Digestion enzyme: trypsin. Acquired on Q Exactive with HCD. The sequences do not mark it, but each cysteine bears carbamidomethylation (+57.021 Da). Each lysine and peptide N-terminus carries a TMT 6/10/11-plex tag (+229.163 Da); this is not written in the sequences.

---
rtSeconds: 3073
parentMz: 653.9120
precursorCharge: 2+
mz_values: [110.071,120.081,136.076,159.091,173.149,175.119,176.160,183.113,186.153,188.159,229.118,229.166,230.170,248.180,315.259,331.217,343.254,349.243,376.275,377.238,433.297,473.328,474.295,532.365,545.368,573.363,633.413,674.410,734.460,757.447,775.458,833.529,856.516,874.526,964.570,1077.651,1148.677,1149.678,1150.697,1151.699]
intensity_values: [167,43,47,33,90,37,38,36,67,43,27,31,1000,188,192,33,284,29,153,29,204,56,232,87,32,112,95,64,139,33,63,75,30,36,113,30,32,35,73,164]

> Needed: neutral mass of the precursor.
The neutral mass is 1305.809 Da, from (m/z − 1.00728) × 2.

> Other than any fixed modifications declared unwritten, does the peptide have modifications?
No, nothing to report.

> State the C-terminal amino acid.
Lysine, symbol K.

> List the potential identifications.
IMVTTVGK (0.99)

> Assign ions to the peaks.
- 230.170: whole tag
- 315.259: a1+
- 343.254: b1+
- 376.275: y1+
- 433.297: y2+
- 474.295: b2+
- 532.365: y3+
- 545.368: a3+
- 573.363: b3+
- 633.413: y4+
- 674.410: b4+
- 734.460: y5+
- 757.447: b5-H2O+
- 775.458: b5+
- 833.529: y6+
- 856.516: b6-H2O+
- 874.526: b6+
- 964.570: y7+